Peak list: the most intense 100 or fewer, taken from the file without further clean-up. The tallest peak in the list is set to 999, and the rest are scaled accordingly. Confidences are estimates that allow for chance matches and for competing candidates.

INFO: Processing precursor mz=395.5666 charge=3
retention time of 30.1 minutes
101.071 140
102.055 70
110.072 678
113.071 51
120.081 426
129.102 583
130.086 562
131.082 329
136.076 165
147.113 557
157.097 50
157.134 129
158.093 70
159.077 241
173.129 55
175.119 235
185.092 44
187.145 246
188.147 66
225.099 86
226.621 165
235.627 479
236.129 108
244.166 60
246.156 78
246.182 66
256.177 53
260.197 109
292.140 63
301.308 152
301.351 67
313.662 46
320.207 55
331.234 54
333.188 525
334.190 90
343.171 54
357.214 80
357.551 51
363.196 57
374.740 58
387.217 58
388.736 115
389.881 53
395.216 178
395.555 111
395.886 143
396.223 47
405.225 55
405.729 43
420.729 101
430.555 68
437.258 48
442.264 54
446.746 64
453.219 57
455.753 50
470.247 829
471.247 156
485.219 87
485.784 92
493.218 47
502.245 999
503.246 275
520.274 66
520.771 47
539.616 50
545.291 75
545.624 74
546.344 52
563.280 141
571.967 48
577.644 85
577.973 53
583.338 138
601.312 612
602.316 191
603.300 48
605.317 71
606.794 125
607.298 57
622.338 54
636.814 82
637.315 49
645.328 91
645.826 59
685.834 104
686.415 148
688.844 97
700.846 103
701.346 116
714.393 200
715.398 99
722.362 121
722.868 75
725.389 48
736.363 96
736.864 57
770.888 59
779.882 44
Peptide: TLGRGHFAVVK
Posterior probability: 90%
PTMs: none
Mass error: -3.9 ppm
Explained intensity: 25%
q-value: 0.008
Source protein: SNF-related serine/threonine-protein kinase (Snrk, Q8VDU5)
Position in protein: 21-31
Taxon: Mus musculus
Precursor neutral mass: 1183.678 Da
Order not fixed by the main ion series: T1-L2, G3-H6, F7-A8
Fragment ions: 110.072 [imm. H] | 120.081 [imm. F] | 129.102 [y(1)-H2O] | 130.086 [y(1)-NH3] | 147.113 [y(1)] | 173.129 [y(3)^2] | 187.145 [a(2)] | 188.147 [a(2) M+1] | 244.166 [a(3)] | 246.182 [y(2)] | 420.729 [b(8)^2] | 485.784 [y(9)^2] | 605.317 [b(6)-NH3] | 622.338 [b(6)]

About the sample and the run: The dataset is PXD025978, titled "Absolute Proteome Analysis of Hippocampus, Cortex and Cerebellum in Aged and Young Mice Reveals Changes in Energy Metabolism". Species: Mus musculus. Sample conditions: strain: C57BL/10J; extract: SDS lysate, MED FASP LysC and trypsin digest. Digestion enzyme: trypsin. Run on Q Exactive HF, fragmented with HCD.